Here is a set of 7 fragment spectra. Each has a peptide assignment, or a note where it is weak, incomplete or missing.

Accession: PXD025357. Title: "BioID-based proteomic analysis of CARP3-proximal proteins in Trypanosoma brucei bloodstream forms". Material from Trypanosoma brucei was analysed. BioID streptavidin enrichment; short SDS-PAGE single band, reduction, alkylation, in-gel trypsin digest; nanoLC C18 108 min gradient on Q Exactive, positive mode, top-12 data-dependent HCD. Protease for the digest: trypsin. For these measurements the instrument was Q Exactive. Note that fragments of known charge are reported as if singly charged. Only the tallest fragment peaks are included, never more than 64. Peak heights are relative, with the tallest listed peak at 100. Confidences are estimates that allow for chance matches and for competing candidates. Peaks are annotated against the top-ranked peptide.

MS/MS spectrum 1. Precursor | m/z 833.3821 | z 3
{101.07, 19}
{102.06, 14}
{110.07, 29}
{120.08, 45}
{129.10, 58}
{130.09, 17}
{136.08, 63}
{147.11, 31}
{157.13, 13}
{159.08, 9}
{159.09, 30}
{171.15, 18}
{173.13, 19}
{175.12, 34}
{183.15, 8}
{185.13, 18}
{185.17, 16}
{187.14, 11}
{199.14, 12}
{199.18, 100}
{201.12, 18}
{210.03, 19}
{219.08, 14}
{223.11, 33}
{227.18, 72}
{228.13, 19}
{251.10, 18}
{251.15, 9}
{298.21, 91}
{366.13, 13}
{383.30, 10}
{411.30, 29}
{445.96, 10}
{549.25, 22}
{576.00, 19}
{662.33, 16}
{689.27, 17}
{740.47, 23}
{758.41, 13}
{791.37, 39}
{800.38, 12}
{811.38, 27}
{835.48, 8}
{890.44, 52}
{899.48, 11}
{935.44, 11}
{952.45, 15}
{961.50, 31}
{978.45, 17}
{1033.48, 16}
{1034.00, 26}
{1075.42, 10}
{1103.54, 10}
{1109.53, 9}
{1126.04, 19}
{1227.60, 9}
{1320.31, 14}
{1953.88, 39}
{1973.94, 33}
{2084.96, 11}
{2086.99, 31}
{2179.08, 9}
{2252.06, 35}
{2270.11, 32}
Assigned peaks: none
Peptide call: not identified

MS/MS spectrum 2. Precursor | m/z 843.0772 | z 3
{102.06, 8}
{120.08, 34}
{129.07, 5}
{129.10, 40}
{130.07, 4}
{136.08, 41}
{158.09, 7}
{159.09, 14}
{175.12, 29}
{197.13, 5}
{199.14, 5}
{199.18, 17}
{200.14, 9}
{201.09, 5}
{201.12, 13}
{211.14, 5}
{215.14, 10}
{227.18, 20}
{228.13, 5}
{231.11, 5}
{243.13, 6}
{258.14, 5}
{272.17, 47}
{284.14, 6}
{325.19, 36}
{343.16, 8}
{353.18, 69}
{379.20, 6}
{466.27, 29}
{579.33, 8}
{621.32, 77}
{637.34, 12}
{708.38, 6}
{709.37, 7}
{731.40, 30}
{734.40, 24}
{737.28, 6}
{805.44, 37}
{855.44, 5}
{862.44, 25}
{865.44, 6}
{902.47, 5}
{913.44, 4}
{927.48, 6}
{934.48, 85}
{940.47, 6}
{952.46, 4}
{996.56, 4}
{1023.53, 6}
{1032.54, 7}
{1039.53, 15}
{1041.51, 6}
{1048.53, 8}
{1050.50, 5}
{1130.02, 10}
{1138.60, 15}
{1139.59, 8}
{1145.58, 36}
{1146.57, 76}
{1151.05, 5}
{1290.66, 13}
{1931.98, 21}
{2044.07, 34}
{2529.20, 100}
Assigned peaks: none
Peptide call: unidentified

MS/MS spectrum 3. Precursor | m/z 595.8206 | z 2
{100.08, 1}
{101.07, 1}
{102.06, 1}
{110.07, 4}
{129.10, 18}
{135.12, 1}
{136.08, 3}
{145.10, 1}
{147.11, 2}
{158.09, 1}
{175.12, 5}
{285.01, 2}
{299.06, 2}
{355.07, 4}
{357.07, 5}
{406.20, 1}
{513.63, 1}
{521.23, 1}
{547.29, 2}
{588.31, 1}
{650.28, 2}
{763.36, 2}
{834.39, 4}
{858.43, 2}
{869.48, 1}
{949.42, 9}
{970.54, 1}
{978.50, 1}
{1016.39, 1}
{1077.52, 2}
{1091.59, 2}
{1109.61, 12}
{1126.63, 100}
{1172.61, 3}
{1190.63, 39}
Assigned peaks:
- 101.07: Q immonium
- 102.06: E immonium
- 158.09: y1-NH3
- 175.12: y1
- 869.48: b7
- 1190.63: parent
Peptide call: RIEQLTQM(ox)R
Posterior probability: 0.45

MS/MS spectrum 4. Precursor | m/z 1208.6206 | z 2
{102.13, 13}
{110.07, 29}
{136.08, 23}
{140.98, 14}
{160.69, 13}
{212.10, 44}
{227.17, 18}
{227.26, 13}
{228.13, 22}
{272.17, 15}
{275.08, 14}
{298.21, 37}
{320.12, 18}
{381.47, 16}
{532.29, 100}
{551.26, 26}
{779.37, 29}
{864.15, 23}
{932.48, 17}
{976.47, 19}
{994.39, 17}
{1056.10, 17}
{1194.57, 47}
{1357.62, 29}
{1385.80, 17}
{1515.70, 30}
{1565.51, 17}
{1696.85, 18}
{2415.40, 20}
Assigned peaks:
- 136.08: Y immonium
- 227.17: b2
- 779.37: b6
- 976.47: y8
Peptide call: ILC(cam)TYQLYKRTEAMLQEQK
Posterior probability: 0.60

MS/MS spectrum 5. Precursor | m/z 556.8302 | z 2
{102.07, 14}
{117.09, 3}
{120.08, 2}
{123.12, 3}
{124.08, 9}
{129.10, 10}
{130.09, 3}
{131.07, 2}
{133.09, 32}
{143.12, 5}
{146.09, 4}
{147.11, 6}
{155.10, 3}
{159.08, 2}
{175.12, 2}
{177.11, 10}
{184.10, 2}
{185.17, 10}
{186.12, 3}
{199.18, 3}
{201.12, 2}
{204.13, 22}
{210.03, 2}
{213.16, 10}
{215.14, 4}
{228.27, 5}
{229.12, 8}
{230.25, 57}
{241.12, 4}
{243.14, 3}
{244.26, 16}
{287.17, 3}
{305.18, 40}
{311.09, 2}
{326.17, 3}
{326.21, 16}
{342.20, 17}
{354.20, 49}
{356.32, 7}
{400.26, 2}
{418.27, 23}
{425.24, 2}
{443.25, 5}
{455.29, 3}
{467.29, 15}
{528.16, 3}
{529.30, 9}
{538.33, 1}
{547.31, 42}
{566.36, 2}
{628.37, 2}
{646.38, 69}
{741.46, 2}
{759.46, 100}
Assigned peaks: none
Peptide call: no confident match

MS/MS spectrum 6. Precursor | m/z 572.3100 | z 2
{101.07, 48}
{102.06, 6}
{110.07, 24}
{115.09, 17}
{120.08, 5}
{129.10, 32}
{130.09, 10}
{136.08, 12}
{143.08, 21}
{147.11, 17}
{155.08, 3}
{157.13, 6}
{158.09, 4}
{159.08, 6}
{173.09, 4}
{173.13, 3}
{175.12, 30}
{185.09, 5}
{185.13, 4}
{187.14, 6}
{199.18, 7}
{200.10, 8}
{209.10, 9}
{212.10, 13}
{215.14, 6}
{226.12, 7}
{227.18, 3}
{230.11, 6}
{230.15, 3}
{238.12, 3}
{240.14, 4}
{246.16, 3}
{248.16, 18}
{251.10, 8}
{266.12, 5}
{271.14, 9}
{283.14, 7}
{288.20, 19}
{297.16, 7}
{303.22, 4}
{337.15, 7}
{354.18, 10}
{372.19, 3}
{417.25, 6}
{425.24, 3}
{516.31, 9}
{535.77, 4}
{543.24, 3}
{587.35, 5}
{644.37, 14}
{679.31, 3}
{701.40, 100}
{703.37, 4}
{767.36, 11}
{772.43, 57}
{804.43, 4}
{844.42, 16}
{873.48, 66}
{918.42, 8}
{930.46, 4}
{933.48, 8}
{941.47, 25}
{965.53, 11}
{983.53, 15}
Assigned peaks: none
Peptide call: unassigned

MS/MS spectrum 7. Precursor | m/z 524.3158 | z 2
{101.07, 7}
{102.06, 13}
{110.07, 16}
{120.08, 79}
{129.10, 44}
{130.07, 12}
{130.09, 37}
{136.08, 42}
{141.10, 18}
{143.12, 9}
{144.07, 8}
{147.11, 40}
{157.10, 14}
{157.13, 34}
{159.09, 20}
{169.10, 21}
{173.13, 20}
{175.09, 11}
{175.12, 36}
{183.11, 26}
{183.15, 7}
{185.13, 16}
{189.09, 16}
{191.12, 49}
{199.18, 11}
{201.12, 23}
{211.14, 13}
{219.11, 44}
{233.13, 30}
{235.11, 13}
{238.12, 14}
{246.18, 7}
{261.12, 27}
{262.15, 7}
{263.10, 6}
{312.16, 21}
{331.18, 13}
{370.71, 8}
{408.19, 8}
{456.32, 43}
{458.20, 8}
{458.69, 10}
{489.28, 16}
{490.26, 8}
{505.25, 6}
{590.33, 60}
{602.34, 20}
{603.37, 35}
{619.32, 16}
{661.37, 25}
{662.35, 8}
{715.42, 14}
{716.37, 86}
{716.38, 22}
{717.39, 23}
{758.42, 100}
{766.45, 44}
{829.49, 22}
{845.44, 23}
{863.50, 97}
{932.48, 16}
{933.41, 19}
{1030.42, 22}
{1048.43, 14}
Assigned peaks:
- 120.08: F immonium
- 129.10: y1-H2O
- 130.09: y1-NH3
- 136.08: Y immonium
- 147.11: y1
- 157.13: a2
- 185.13: b2
- 246.18: y2
- 408.19: PYF internal
- 456.32: y4
- 766.45: y6
- 863.50: y7
Peptide call: IAPYFPLVK
Posterior probability: 0.80